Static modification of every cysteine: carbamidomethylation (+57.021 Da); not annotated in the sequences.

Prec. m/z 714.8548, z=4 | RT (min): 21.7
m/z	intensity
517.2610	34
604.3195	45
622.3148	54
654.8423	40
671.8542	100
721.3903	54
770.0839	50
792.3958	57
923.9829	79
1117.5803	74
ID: DRLKNLQNSSSVVYNKGVETPESYE
Confidence: 60%
Assigned peaks: {"671.8542": "b12(2+)", "923.9829": "b16(2+)", "622.3148": "b11(2+)", "721.3903": "b13(2+)"}

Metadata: The sample was obtained from Arabidopsis thaliana. Experimental condition: material: rosette leaf, StrepTactin affinity eluate. Digestion of the proteins employed trypsin. Acquisition instrument: Q Exactive.